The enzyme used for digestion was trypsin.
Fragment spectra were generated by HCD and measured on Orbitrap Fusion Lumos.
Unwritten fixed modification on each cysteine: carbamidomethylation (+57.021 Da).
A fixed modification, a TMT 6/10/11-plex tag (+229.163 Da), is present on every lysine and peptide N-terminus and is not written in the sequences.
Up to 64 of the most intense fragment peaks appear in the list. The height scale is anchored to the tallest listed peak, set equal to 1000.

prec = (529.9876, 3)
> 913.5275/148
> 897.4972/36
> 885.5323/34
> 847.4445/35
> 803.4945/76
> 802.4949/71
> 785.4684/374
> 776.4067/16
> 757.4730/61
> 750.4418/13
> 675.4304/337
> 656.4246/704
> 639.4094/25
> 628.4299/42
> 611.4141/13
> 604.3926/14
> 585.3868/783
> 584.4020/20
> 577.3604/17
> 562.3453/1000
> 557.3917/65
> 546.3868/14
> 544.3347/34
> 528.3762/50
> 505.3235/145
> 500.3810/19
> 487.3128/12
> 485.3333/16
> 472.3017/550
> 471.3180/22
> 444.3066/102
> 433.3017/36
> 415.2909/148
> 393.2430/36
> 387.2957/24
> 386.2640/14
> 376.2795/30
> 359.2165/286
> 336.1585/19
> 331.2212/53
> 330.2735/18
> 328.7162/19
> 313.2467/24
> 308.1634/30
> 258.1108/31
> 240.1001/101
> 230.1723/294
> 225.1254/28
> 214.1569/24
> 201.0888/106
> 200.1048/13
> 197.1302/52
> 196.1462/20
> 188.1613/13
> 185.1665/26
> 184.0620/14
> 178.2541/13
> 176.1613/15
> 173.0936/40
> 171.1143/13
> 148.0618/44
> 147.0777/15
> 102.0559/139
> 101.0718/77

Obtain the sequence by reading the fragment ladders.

Since the precursor at m/z 529.9876 has charge 3+, its neutral mass is 1586.941 Da.

From the C-terminus, the y series, with water plus one proton (19.018) as its origin:
y1 148.0618: +129.0440 = E
y2 505.3235: +357.2617 = K(+229.16)
y3 562.3453: +57.0218 = G
y4 675.4304: +113.0851 = L/I
y5 803.4945: +128.0641 = Q
Mass difference, last y ion to MH+: 784.45 = an unread stretch

b series, reading in from the N-terminus, initial value a proton (1.007):
b1 359.2165: +358.2092 = E with the terminal +229.16
b2 472.3017: +113.0852 = L/I
b3 585.3868: +113.0851 = L/I
b4 656.4246: +71.0378 = A
b5 785.4684: +129.0438 = E
b6 913.5275: +128.0591 = Q

EILAEQLGKE is the matched peptide, and its calculated mass is 1586.929 Da. The masses do not tell L from I, so that choice is not read from the ladders.

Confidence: 99%
Annotated peaks:
101.07: immonium Q
102.06: immonium E
148.06: y(1)
171.11: LG internal
173.09: AE-CO internal
201.09: AE internal
230.17: cleaved tag
240.10: EQ-H2O internal
258.11: EQ internal
331.22: a(1)
359.22: b(1)
387.30: GK-CO internal
393.24: y(5)-H2O 2+
415.29: GK internal
444.31: a(2)
472.30: b(2)
487.31: y(2)-H2O
505.32: y(2)
528.38: LGK internal
544.33: y(3)-H2O
557.39: a(3)
562.35: y(3)
585.39: b(3)
628.43: a(4)
656.42: b(4)
675.43: y(4)
757.47: a(5)
785.47: b(5)
803.49: y(5)
885.53: a(6)
913.53: b(6)